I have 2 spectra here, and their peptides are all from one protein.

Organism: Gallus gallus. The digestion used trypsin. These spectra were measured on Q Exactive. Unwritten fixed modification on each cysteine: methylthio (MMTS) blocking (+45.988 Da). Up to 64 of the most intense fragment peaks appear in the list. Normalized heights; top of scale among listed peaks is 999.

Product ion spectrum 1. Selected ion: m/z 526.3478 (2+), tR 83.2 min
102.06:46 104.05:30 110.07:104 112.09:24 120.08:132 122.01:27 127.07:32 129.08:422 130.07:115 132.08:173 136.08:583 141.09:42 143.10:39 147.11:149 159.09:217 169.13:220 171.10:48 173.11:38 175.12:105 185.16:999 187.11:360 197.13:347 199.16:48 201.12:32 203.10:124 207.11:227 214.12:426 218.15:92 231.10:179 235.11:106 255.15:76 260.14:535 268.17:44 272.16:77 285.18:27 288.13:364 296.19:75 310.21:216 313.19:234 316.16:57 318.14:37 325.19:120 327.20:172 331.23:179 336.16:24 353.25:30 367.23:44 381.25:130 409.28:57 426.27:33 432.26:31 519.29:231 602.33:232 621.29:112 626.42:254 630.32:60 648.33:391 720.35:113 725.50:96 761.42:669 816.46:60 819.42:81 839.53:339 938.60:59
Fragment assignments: y2 +AK at 218.15 | y3 +I at 331.23 | y6 +VPV at 626.42 | y7 +V at 725.50 | y8 +N at 839.53 | y9 +V at 938.60 | b3 +IVN at 327.20 | b4 +V at 426.27 | y2-17 at 201.12 | a2 at 185.16 | int PVI at 310.21 | int VNV at 313.19 | int VPVI at 409.28
Likeliest peptide: IVNVVPVIAK
ID confidence: 0.99
Not ruled out: n/a
Looks chimeric with: TWIESVTGR (2+), giving y1 at 175.12 | b2 at 288.13 | y4 at 432.26 | y5 at 519.29 | y6 at 648.33 | y7 at 761.42

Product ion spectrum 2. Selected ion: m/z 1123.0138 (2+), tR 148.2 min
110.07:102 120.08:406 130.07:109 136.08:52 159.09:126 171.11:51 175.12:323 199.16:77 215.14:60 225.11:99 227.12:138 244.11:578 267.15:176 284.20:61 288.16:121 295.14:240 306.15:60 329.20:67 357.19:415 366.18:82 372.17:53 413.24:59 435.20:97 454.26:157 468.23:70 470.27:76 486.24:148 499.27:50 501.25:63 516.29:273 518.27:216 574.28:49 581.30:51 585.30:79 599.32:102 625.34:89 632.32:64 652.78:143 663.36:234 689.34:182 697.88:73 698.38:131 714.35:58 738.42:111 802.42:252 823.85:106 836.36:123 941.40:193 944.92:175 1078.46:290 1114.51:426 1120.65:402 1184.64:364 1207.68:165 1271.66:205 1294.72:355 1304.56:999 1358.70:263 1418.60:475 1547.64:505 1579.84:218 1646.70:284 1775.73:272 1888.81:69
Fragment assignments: y1 +R at 175.12 | y4 +PML at 516.29 | y5 +F at 663.36 | y7 +CE at 941.40 | y8 +H at 1078.46 | y10 +PE at 1304.56 | y10^2 at 652.78 | y11 +N at 1418.60 | y12 +E at 1547.64 | y13 +V at 1646.70 | y13^2 at 823.85 | y14 +E at 1775.73 | y15 +I at 1888.81 | y15^2 at 944.92 | b2 +WG at 244.11 | b3 +I at 357.19 | b4 +I at 470.27 | b5 +E at 599.32 | b6 +V at 698.38 | y4-17 at 499.27 | b5-18 at 581.30 | a3 at 329.20 | parent-17^2 at 1114.51 | int GI at 171.11 | int GII at 284.20 | int GIIE at 413.24 | immonium H at 110.07 | immonium F at 120.08 | immonium W at 159.09
Likeliest peptide: WGIIEVENPEHCEFPMLR
ID confidence: 0.99
Not ruled out: n/a

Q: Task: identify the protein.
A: Septin 12 (SEPTIN12, A0A8V0ZC31).

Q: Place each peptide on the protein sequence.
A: IVNVVPVIAK (500-509), WGIIEVENPEHCEFPMLR (584-601).

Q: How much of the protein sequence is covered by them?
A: 28 of its 655 residues (4%).